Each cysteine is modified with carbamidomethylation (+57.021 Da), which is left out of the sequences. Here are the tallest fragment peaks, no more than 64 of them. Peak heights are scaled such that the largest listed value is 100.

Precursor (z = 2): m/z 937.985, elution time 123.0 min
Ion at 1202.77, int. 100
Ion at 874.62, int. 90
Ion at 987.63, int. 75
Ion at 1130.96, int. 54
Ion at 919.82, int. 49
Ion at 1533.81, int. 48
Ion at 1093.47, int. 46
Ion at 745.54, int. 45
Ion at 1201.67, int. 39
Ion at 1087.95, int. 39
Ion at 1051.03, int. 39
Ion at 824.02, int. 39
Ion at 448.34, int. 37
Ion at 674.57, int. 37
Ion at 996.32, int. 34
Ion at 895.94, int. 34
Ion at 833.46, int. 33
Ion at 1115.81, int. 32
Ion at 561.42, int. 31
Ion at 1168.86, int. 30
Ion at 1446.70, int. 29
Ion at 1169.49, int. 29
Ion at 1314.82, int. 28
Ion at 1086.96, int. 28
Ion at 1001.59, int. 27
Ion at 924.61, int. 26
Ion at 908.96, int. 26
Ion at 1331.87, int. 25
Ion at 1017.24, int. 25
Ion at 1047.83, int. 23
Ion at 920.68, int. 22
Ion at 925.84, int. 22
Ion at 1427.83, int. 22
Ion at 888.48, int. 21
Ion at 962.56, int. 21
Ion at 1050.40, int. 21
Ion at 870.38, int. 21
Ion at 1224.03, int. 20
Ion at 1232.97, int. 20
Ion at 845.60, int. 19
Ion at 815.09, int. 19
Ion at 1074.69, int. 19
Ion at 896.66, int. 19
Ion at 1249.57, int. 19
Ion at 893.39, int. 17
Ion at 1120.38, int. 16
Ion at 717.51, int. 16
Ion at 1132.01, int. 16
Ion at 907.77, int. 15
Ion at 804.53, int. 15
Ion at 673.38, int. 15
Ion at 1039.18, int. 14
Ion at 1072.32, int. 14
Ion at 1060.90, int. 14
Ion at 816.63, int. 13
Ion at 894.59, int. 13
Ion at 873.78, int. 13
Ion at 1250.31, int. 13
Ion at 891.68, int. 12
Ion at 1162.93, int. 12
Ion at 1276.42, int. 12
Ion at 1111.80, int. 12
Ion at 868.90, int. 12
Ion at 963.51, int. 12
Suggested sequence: VEISDESQIEALLTAEK
Certainty: tentative, 50%
Competing matches: VEISDESQLEALLTAEK, tentative, 50%
I/L variants: identical fragment masses.
Precursor neutral mass: 1873.955 Da
Labelled peaks (best match): y4+ 448.34, y5+ 561.42, y6+ 674.57, y7+ 745.54, y8+ 874.62, y9+ 987.63, y10+ 1115.81, y11+ 1202.77, y12+ 1331.87, y13+ 1446.70, y14+ 1533.81, y15++ 824.02, b6+ 673.38, b8+ 888.48, b9+ 1001.59, b11+ 1201.67, b13+ 1427.83, b12+ or y12-NH3+ 1314.82

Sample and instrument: Origin (species): Staphylococcus aureus subsp. aureus str. Newman. Proteins were digested with trypsin. Dissociation method: CID. MS2 resolution: low (0.5 m/z tolerance).